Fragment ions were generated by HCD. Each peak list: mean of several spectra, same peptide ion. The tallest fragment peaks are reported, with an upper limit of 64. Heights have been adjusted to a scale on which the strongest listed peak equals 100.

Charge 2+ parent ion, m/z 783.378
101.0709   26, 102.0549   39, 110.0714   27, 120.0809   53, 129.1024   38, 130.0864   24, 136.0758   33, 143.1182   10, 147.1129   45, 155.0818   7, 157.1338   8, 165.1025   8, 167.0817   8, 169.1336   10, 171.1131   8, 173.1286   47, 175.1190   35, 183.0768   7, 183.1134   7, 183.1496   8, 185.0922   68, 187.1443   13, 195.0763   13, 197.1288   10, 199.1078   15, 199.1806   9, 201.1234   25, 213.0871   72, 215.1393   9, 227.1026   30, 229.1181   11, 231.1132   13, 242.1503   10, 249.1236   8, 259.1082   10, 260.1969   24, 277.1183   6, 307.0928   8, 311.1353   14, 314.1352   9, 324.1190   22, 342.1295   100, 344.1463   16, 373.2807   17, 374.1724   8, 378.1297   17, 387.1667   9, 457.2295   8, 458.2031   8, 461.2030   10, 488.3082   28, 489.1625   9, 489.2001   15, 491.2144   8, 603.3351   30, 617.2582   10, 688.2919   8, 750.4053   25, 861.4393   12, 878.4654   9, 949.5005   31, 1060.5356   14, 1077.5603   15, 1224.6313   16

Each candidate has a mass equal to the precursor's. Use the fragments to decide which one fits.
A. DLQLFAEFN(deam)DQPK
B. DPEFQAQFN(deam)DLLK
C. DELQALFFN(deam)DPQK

Final answer: B, DPEFQAQFN(deam)DLLK. Compare the matched b and y ions: 2 for A, 15 for B and 1 for C.

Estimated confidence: 99%
Ion assignments:
b3: 342.1295
b2: 213.0871
a2: 185.0922
immonium F: 120.0809
y1: 147.1129
immonium E: 102.0549
y1-H2O: 129.1024
y8: 949.5005
y5: 603.3351
int(PE): 227.1026
y4: 488.3082
immonium Q: 101.0709
y6: 750.4053
int(DL-CO): 201.1234
y2: 260.1969
y1-NH3: 130.0864
b3-H2O: 324.1190
int(FN(deam)D): 378.1297
y3: 373.2807
y10: 1224.6313
int(N(deam)DL): 344.1463
int(PE-CO): 199.1078
b4: 489.2001
y9: 1077.5603
y9-NH3: 1060.5356
b2-H2O: 195.0763
y7-NH3: 861.4393
int(DL): 229.1181
int(EF-H2O): 259.1082
a4: 461.2030
b5: 617.2582
a3: 314.1352
y7: 878.4654
int(FN(deam)DL): 491.2144
b6: 688.2919
int(EF-CO): 249.1236
int(N(deam)DLL): 457.2295
int(PEF): 374.1724
int(EF): 277.1183